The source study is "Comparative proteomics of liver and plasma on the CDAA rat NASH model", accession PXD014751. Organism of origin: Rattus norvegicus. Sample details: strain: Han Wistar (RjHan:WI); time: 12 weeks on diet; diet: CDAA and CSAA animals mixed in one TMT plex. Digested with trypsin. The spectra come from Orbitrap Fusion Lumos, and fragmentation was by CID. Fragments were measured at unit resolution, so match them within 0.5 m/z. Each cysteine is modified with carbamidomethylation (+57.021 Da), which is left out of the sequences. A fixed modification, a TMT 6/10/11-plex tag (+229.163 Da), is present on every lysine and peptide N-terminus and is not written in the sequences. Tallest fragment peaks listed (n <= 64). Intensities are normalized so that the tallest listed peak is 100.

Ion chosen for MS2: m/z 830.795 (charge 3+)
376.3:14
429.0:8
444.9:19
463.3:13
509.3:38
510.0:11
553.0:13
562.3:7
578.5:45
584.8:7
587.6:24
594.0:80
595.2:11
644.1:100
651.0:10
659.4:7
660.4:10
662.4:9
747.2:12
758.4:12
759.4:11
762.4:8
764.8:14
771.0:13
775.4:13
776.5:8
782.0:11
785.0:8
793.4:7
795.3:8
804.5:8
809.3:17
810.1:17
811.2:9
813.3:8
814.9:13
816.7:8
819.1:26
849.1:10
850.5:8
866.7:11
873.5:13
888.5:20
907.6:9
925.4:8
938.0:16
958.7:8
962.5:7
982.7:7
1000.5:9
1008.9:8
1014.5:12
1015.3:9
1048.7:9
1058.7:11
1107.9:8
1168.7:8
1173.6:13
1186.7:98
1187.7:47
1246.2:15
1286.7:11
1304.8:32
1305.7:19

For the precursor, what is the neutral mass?
2489.363 Da; that is (m/z − 1.00728) times 3.

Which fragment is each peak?
376.3: y1 +K, 463.3: y2 +S, 562.3: y3 +V, 758.4: y5 +PV, 873.5: y6 +D, 1186.7: y9 +PDT, 594.0: y9++, 662.4: b4, 775.4: b5 +L, 888.5: b6 +L, 509.3: b7++ +E, 1304.8: b10 +SSL, 809.3: b13++ +PDT, 1014.5: b17++, 1168.7: y9-H2O, 584.8: y9-H2O++, 1173.6: b9-H2O, 1286.7: b10-H2O, 644.1: b10-H2O++, 776.5: b5 13C, 1187.7: y9 13C, 1305.7: b10 13C

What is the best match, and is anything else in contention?
* ITM(+15.99)ALLESSLPDTDPVVSK (confidence 0.99)